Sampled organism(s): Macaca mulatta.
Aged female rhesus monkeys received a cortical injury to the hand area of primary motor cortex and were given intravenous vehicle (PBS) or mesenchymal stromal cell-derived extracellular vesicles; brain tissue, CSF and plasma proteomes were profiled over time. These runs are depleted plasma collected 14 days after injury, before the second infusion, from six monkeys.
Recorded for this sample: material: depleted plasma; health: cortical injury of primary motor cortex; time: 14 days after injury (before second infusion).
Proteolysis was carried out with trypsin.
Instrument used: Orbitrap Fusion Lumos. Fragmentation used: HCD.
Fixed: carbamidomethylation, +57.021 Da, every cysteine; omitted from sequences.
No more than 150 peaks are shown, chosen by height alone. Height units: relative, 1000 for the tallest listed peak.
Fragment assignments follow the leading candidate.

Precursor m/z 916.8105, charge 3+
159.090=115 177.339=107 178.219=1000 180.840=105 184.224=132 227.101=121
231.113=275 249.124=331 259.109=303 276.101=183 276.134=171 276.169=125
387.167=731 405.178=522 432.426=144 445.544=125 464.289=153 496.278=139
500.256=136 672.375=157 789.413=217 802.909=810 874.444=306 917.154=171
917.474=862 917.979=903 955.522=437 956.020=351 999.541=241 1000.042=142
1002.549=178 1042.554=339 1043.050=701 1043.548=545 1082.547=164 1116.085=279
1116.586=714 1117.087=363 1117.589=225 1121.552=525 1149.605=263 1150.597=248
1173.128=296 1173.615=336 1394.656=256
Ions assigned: 464.289 is y4; 874.444 is y8; 1002.549 is y9 +K; 1149.605 is y10 +F; 955.522 is y17²⁺; 1042.554 is y19²⁺ +SS; 1116.085 is y20²⁺ +F; 405.178 is b3 +EFQ; 259.109 is b2-H2O; 387.167 is b3-H2O; 500.256 is b4-H2O; 249.124 is a2; 956.020 is y17²⁺ 13C; 1043.050 is y19²⁺ 13C; 1043.548 is y19²⁺ 13C2; 1116.586 is y20²⁺ 13C; 1117.087 is y20²⁺ 13C2; 1117.589 is y20²⁺ 13C3
Peptide candidates:
- EFQLFSSPHGKDLLFKDSAHGFLK (0.90)
Modifications: none | Mass error: +0.9 ppm | Share of listed intensity explained: 46% | Backbone bonds with an ion: 8 of 23 | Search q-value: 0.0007